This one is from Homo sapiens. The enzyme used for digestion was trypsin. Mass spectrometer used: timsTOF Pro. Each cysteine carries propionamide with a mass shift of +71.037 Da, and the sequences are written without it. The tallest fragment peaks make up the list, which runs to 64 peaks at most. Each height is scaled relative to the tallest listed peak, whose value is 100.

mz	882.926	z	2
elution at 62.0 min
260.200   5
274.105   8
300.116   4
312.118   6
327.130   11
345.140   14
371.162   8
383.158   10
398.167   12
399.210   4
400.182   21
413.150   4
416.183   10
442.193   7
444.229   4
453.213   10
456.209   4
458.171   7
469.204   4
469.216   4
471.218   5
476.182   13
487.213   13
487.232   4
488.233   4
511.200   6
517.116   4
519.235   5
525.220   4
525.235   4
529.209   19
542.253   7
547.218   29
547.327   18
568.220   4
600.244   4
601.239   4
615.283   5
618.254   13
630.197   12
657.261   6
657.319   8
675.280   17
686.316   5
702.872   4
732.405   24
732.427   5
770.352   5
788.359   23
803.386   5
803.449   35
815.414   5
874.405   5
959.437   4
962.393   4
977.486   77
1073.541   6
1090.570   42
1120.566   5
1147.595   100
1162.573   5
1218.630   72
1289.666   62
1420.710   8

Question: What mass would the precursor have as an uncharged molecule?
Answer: Computed: 1763.837 Da. Method: (m/z − 1.00728) × 2.

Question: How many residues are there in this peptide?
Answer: Number of residues: 17.

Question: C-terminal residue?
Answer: Lysine, K.

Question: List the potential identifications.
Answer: GSEAMAAGLCAGQCILK, confident

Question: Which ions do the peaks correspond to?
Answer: y2 +LK 260.200, y4 +CI 547.327, y6 +GQ 732.405, y7 +A 803.449, y8 +C 977.486, y9 +L 1090.570, y10 +G 1147.595, y11 +A 1218.630, y12 +A 1289.666, y13 +M 1420.710, b3 +GSE 274.105, b4 +A 345.140, b5 +M 476.182, b6 +A 547.218, b7 +A 618.254, b8 +G 675.280, b9 +L 788.359, b10 +C 962.393, y9-NH3 1073.541, b4-H2O 327.130, b5-H2O 458.171, b6-H2O 529.209, b7-H2O 600.244, b8-H2O 657.261, b9-H2O 770.352, p-NH3 2+ 874.405

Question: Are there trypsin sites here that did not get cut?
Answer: Zero missed sites.

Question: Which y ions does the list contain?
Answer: y2, y4, y6, y7, y8, y9, y10, y11, y12 and y13.

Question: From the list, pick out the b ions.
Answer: b3, b4, b5, b6, b7, b8, b9 and b10.